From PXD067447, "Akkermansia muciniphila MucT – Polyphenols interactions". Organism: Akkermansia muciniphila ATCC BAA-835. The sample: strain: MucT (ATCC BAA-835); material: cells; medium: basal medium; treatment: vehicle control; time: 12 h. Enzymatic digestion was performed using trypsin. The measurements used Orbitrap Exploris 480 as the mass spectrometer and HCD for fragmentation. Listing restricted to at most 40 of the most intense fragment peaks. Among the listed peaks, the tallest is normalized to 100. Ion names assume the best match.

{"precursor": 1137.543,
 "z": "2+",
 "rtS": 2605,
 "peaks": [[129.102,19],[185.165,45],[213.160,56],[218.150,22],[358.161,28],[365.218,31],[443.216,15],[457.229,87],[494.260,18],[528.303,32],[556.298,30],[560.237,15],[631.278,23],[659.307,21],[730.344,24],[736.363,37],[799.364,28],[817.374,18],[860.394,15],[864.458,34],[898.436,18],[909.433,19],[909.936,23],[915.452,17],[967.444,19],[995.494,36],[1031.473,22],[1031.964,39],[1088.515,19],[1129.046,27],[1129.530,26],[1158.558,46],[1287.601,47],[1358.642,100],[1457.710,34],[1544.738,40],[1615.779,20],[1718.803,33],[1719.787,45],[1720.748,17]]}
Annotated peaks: 218.150 -> y2 +AK, 365.218 -> y3 +F, 494.260 -> y4 +E, 736.363 -> y6 +NQ, 864.458 -> y7 +K, 995.494 -> y8 +M, 1158.558 -> y9 +Y, 1287.601 -> y10 +E, 1358.642 -> y11 +A, 1457.710 -> y12 +V, 1544.738 -> y13 +S, 1615.779 -> y14 +A, 909.433 -> y16^2 +VC, 1031.473 -> y18^2 +ED, 213.160 -> b2 +VL, 457.229 -> b4 +ED, 556.298 -> b5 +V, 659.307 -> b6 +C, 730.344 -> b7 +A, 817.374 -> b8 +S, 129.102 -> y1-18, 799.364 -> b8-18, 898.436 -> b9-18, 185.165 -> a2, 528.303 -> a5, 358.161 -> int LED, 909.936 -> y16^2 isotope
Interpretation: VLEDVCASVAEYMKNQEFAK [0.99]
Mods: none
Bonds covered: 15 of 19
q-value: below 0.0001
Protein match: N-acetylglucosamine-6-phosphate deacetylase (Amuc_0948, B2UQP5)
Residues: 104-123
Protein's organism: Akkermansia muciniphila
Order not shown by the fragments: V1-L2, E3-D4, N15-Q16, A19-K20